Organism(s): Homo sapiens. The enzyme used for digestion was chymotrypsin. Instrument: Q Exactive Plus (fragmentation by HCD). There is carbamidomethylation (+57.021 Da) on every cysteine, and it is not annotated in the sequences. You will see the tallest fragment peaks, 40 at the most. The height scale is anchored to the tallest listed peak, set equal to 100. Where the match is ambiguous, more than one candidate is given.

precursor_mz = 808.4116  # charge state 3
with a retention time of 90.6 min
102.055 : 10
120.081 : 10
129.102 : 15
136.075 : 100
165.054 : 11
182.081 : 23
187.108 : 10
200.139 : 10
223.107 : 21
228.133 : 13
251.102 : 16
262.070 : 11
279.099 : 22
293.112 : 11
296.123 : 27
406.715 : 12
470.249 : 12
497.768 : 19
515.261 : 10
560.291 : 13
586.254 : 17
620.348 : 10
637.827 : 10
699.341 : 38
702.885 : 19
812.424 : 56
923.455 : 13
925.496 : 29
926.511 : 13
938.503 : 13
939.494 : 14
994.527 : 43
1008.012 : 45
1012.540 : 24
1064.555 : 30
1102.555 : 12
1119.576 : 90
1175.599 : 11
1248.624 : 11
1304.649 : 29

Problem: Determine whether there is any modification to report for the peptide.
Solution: None.

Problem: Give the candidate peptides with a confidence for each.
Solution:
#1 RGQEDLILSYEPVTRQEINY, 99%

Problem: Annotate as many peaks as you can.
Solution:
| m/z | ion |
|---|---|
| 136.075 | imm. Y |
| 1119.576 | y9 |
| 812.424 | b7 |
| 1008.012 | b17++ |
| 994.527 | b9-H2O |
| 699.341 | b6 |
| 1064.555 | b18++ |
| 1304.649 | b11 |
| 296.123 | y2 |
| 1012.540 | b9 |
| 182.081 | y1 |
| 279.099 | y2-NH3 |
| 223.107 | internal-SY-CO |
| 497.768 | b9-H2O++ |
| 586.254 | b5 |
| 251.102 | internal-SY |
| 923.455 | y7 |
| 560.291 | y9++ |
| 228.133 | internal-IN |
| 1102.555 | y9-NH3 |
| 406.715 | b7++ |
| 1248.624 | y10 |
| 1175.599 | b10 |
| 293.112 | internal-YE |
| 200.139 | internal-IN-CO |
| 102.055 | imm. E |

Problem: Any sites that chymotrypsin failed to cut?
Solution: After L6, L8 and Y10; 3 in total.